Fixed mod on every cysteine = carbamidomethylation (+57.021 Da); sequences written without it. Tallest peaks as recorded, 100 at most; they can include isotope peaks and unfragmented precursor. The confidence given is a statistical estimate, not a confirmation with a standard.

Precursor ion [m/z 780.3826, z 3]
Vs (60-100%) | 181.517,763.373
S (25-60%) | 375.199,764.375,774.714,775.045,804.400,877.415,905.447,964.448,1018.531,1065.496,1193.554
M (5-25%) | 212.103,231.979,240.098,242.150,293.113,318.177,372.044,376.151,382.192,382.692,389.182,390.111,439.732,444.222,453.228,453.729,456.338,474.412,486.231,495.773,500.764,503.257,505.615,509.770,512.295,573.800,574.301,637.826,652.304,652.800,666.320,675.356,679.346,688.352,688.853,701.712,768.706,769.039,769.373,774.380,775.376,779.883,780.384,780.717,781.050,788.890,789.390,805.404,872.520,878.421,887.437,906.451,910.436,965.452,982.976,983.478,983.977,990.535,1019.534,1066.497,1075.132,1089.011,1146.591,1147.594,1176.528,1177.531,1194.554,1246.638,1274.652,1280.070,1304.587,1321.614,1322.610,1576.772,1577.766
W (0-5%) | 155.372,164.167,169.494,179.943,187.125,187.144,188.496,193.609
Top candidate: GRQGLYETLQQTSNPYQGGNK
Certainty: 99%
Could also be: n/a
PTMs: none; Monoisotopic mass: 2338.1302 Da; Precursor mass error: -1.8 ppm; Explained intensity: 81%; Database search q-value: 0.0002; Protein match: Flagellar associated protein (CHLRE_03g145387v5, A0A2K3DV98); Position in protein: 441-461; Protein's organism: Chlamydomonas reinhardtii; Residues whose order the peaks leave open: G1-L5, G19-K21
Fragment ions: internal NP 212.103; internal LQ 242.150; internal YE 293.113; y3 318.177; y4 375.199; y7^2 382.192; y7^2 13C 382.692; internal PYQ 389.182; b8-H2O^2 444.222; b8^2 453.228; b8^2 13C 453.729; y5-NH3 486.231; b9-H2O^2 500.764; y5 503.257; b9^2 509.770; b5 512.295; b10^2 573.800; b10^2 13C 574.301; b11^2 637.826; y12-H2O^2 652.304; y12-H2O^2 13C 652.800; y6 666.320; b6 675.356; b12-H2O^2 679.346; b12^2 688.352; b12^2 13C 688.853; y7 763.373; y7 13C 764.375; parent-H2O^3 774.380; parent-H2O^3 13C 774.714; parent-H2O^3 13C2 775.045; parent-H2O^3 13C3 775.376; parent^3 780.384; parent^3 13C 780.717; parent^3 13C2 781.050; b14^2 788.890; b14^2 13C 789.390; b7 804.400; b7 13C 805.404; y8 877.415; y8 13C 878.421; b8-H2O 887.437; b8 905.447; b8 13C 906.451; b16-NH3^2 910.436; y9 964.448; y9 13C 965.452; b17^2 982.976; b17^2 13C 983.478; b17^2 13C2 983.977; a9 990.535; b9 1018.531; b9 13C 1019.534; y10 1065.496; y10 13C 1066.497; b10 1146.591; b10 13C 1147.594; y11-NH3 1176.528; y11-NH3 13C 1177.531; y11 1193.554; y11 13C 1194.554; b11 1274.652; y12-NH3 1304.587; y12 1321.614; b14 1576.772; b14 13C 1577.766

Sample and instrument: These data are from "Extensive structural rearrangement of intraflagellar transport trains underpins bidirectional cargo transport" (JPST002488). The origin of the sample is Chlamydomonas reinhardtii. The sample: strain: CC-4422 (dhc1b-3, mt+); genotype: dhc1b-3 temperature-sensitive dynein-2 heavy chain mutant; material: cilia; treatment: 34 °C for 10 hours, in situ DSSO cross-linking; medium: Tris-acetate-phosphate (TAP); extract: DSSO cross-linked peptides, size exclusion chromatography fraction; fraction: SEC C4. Proteolysis was carried out with trypsin. Spectra from Orbitrap Eclipse.